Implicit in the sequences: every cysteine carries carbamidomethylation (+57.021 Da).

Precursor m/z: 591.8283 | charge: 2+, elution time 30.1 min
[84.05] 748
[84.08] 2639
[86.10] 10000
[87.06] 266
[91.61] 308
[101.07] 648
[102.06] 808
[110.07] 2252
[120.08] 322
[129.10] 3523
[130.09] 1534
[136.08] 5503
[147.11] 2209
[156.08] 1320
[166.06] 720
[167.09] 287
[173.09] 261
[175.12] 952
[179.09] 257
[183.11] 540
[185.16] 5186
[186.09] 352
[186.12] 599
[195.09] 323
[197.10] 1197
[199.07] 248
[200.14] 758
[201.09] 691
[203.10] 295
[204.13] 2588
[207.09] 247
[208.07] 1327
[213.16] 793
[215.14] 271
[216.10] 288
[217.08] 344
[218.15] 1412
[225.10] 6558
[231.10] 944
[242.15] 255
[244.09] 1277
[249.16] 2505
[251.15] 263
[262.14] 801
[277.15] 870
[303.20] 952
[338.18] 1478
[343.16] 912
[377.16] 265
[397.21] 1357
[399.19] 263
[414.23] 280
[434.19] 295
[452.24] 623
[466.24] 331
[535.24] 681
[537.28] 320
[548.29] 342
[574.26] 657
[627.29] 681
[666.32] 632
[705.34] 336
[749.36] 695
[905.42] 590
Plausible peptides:
1. SHLQAETLVGK 99%
Mods: none
Elemental formula: C51H87N15O17
Monoisotopic mass: 1181.6404 Da
Precursor error: +1.4 ppm
Share of listed intensity explained: 64%
Backbone bonds with an ion: 8 of 10
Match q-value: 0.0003
Organism: Homo sapiens
Measured neutral mass: 1181.642 Da
Specificity: one end was not made by the enzyme
Labelled peaks: 147.11 -> y1, 204.13 -> y2, 303.20 -> y3, 225.10 -> b2, 338.18 -> b3, 466.24 -> b4, 537.28 -> b5, 666.32 -> b6, 129.10 -> y1-H2O, 130.09 -> y1-NH3, 186.12 -> y2-H2O, 414.23 -> y8-H2O(2+), 207.09 -> b2-H2O, 749.36 -> b7-H2O, 197.10 -> a2, 173.09 -> internal AE-CO, 185.16 -> internal LV-CO, 201.09 -> internal AE, 203.10 -> internal ET-CO, 213.16 -> internal LV, 215.14 -> internal TL, 231.10 -> internal ET, 242.15 -> internal LQ, 251.15 -> internal HL, 84.05 -> imm(E-H2O), 84.08 -> imm(K-NH3), 86.10 -> imm(L/I), 101.07 -> imm(Q), 102.06 -> imm(E), 110.07 -> imm(H)

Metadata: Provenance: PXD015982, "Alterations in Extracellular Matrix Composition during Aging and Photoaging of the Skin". The sample originates from Homo sapiens. Conditions of this sample: material: skin, inner arm (sun-protected); extract: cellular fraction (NaCl/CHAPS). The enzyme used for digestion was trypsin. Mass spectrometer used: LTQ Orbitrap Velos.